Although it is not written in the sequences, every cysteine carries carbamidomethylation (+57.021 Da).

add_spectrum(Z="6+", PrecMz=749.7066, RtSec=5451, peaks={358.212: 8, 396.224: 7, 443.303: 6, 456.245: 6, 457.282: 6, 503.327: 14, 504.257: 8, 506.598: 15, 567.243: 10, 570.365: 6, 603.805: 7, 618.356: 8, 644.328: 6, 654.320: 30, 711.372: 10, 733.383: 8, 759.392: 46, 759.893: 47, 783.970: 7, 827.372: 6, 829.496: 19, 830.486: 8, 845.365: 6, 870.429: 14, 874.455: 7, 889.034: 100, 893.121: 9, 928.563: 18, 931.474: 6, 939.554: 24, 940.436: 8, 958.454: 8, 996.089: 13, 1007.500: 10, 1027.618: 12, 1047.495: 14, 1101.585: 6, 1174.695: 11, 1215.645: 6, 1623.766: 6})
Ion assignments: 358.212 [y3-NH3], 396.224 [internal-LPNA], 503.327 [y4], 504.257 [y8²⁺], 506.598 [y13³⁺], 567.243 [b6-H2O], 603.805 [y10²⁺], 618.356 [y5], 654.320 [y11²⁺], 733.383 [y6], 759.392 [y13²⁺], 759.893 [y13²⁺+i], 845.365 [b8], 870.429 [y7], 893.121 [y23³⁺], 940.436 [b9-H2O], 958.454 [b9], 1007.500 [y8]
Putative IDs:
#1 EGPEATPYLPNAIFTTNPFVRPDDYGIPITAQHHDDKTVR (very likely)
Calculated mass: 4492.2088 Da
Mass error: -2.9 ppm
Bonds covered: 11 of 39
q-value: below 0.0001
Source protein: Putative Nitrite oxidoreductase, alpha subunit (NITMOv2_4538, A0A0K2GJY5)
Species: Nitrospira moscoviensis
Neutral mass: 4492.196 Da
Residues the ladder does not order: E1-Y8, P10-N17, P18-I27, P28-I29, A31-Q32, K37-R40

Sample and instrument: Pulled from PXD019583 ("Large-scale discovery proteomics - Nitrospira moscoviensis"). The sample material stems from Nitrospira moscoviensis. The proteins had been digested by trypsin. Instrument: Q Exactive.